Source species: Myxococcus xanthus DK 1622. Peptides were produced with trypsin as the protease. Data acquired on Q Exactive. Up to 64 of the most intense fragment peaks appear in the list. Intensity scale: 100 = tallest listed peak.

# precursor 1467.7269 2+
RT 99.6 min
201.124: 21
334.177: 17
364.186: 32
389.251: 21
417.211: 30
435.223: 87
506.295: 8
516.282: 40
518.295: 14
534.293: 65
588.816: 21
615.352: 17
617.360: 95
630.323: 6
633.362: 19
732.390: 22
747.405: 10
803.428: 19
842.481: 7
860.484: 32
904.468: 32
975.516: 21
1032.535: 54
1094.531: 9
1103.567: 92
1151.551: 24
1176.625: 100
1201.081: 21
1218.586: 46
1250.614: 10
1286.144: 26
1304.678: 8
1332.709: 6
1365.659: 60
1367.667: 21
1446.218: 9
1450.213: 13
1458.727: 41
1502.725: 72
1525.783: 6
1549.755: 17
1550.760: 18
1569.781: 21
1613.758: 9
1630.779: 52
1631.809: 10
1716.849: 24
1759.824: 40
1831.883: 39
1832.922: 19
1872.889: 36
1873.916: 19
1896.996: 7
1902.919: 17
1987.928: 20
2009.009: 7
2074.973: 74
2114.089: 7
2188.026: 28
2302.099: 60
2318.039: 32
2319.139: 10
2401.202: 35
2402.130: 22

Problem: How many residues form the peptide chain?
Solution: 27 amino acid residues.

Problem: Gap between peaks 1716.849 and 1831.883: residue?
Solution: The gap comes to 115.034. The residue that fits is aspartate (D), residue mass 115.027.

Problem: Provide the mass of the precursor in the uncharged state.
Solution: Taking the proton mass 1.00728 off the m/z and then multiplying by 2 gives 2933.439 Da.

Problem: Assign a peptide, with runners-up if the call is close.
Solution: TVYAVVNLSDLEQHFDAGATADVETLR
P(correct): 0.99

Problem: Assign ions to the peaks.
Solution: 201.124 is b2 | 334.177 is int(VYA) | 364.186 is b3 | 389.251 is y3 | 417.211 is b4-H2O | 435.223 is b4 | 506.295 is a5 | 516.282 is b5-H2O | 518.295 is y4 | 534.293 is b5 | 615.352 is b6-H2O | 617.360 is y5 | 633.362 is b6 | 732.390 is y6 | 747.405 is b7 | 803.428 is y7 | 842.481 is b8-H2O | 860.484 is b8 | 904.468 is y8 | 975.516 is y9 | 1032.535 is y10 | 1094.531 is y20++ | 1103.567 is y11 | 1151.551 is y21++ | 1201.081 is y22++ | 1218.586 is y12 | 1250.614 is y23++ | 1286.144 is y24++ | 1304.678 is b12 | 1365.659 is y13 | 1367.667 is y25++ | 1458.727 is prec-H2O++ | 1502.725 is y14 | 1569.781 is b14 | 1613.758 is y15-NH3 | 1630.779 is y15 | 1716.849 is b15 | 1759.824 is y16 | 1831.883 is b16 | 1872.889 is y17 | 1902.919 is b17 | 1987.928 is y18 | 2074.973 is y19 | 2188.026 is y20 | 2302.099 is y21 | 2401.202 is y22